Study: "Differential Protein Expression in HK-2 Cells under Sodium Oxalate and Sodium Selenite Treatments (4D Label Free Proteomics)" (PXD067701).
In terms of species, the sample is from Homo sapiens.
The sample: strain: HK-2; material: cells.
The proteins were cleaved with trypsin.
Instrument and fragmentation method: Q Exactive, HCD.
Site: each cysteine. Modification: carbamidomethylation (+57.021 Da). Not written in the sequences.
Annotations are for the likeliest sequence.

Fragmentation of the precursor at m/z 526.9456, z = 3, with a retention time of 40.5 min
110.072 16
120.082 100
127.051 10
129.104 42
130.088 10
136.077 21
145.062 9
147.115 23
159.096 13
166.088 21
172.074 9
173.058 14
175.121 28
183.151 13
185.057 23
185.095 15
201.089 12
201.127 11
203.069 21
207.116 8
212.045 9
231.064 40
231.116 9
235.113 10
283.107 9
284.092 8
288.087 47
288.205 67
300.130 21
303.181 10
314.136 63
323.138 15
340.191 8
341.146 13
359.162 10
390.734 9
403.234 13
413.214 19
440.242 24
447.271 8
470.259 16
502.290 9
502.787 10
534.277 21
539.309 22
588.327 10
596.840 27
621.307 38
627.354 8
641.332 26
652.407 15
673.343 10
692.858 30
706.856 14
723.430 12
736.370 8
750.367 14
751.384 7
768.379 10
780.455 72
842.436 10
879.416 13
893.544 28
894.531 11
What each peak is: y1 = 175.121, y2 = 303.181, y3 = 440.242, y4 = 539.309, y5 = 652.407, y6 = 723.430, y7 = 780.455, y7^2+ = 390.734, y8 = 893.544, y8^2+ = 447.271, y11^2+ = 596.840, b2 = 231.064, b3 = 288.087, y9-NH3^2+ = 502.787, y11-NH3^2+ = 588.327, a2 = 203.069, imm H = 110.072
First choice: DDGVGNQLGALVHQR
P(correct): 99%
Modifications: none
Share of listed intensity explained: 31%
Bonds covered: 11 of 14
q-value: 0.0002
Protein: Far upstream element-binding protein 3 (FUBP3, Q96I24)
Location: 61-75